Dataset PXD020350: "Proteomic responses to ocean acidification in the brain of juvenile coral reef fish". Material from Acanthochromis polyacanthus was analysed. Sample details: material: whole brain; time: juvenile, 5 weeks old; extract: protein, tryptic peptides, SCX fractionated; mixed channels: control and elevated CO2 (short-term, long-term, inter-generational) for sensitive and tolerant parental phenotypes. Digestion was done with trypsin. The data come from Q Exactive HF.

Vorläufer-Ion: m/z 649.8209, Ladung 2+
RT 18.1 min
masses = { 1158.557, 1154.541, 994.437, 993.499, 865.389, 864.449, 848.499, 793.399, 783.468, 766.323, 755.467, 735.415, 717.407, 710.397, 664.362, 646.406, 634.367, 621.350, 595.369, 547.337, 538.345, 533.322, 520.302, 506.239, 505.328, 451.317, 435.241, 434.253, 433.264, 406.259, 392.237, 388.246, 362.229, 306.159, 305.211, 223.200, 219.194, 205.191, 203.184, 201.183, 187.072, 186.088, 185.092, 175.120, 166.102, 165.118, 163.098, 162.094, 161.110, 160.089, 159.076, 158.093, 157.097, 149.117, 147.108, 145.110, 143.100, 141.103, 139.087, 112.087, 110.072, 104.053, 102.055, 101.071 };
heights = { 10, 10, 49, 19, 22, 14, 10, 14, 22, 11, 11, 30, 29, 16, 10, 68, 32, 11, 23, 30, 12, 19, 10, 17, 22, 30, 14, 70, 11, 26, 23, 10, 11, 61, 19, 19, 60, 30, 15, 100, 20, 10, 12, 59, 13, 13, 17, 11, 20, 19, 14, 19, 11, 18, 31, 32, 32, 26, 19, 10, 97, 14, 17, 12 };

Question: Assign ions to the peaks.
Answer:
immonium E	102.055
immonium M	104.053
immonium R-17	112.087
y1-17	158.093
y1	175.120
intact tag	305.211
y2	306.159
a1	406.259
b1	434.253
a2	505.328
y4	506.239
b2	533.322
b3	664.362
y6	766.323
b4	793.399
b5	864.449
y7	865.389
b6	993.499

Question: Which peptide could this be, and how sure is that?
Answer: [iTRAQ8plex]-EVMEAEMR 0.99

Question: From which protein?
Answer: MICOS complex subunit MIC60 (A0A3Q1G0K2), residues 482 to 489 (other genes whose proteins hold it: 2).

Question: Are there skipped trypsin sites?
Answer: No missed sites.

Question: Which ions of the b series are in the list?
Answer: b1, b2, b3, b4, b5 and b6.

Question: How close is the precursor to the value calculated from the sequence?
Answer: Against the calculated m/z of 649.8229, the error is -3.1 ppm.